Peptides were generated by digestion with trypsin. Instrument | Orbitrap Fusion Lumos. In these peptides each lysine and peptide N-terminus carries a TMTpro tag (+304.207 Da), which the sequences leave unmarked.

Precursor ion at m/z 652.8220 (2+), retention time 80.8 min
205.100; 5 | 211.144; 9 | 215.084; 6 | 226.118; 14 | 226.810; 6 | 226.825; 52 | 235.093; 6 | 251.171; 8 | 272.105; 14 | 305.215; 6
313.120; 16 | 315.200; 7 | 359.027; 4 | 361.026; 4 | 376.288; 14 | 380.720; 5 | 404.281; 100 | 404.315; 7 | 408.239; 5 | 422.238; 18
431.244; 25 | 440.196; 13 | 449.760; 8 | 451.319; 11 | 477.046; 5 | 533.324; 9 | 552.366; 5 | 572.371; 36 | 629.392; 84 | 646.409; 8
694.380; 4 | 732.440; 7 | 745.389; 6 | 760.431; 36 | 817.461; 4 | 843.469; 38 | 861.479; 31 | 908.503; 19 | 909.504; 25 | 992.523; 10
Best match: VPAGMTMMY
Conf.: 99%
Mods: only the fixed ones
Theoretical neutral mass: 1303.6299 Da
Cleavages seen: 6 of 8
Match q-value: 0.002
Specificity: one end was not made by the enzyme
Fragment matches: int. PAG 226.118, whole tag 305.215, y2 313.120, a1 376.288, b1 404.281, b3 572.371, b4 629.392, a5 732.440, b5 760.431, b6-H2O 843.469, b6 861.479, b7 992.523